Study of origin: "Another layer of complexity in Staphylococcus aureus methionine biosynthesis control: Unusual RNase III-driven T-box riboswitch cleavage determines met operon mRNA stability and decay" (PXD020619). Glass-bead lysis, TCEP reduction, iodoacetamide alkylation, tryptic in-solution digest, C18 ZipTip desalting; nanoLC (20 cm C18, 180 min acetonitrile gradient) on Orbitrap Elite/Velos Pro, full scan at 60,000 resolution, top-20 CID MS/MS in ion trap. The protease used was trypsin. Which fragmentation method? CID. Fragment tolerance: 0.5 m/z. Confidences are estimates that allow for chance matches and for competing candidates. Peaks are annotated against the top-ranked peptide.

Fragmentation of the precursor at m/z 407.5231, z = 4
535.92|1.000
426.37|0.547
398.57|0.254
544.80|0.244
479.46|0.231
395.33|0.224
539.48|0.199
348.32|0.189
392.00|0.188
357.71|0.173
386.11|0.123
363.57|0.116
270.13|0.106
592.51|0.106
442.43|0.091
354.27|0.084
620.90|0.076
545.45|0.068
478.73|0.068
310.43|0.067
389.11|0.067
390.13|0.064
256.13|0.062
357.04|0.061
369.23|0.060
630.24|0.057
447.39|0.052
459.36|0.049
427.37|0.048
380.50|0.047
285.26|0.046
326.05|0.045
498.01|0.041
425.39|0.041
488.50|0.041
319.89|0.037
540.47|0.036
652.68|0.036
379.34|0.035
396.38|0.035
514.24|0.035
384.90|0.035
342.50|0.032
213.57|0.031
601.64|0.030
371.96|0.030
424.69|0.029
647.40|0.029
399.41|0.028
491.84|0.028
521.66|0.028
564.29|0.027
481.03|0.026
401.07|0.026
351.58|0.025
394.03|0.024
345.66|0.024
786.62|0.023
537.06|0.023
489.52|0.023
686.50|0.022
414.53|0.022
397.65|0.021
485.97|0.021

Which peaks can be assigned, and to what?
256.13: y2, 270.13: y5(2+), 369.23: y3, 426.37: y4, 427.37: y4+i, 442.43: y13(3+), 479.46: b9-H2O(2+), 535.92: b10-H2O(2+), 539.48: y5, 540.47: y5+i, 544.80: b10(2+), 592.51: b11-H2O(2+)

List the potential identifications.
K[Label:13C(6)15N(2)]R[Label:13C(6)15N(4)]PATAK[Label:13C(6)15N(2)]PVLLGITK[Label:13C(6)15N(2)]
Confidence: confident

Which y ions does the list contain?
y2, y3, y4, y5 and y13.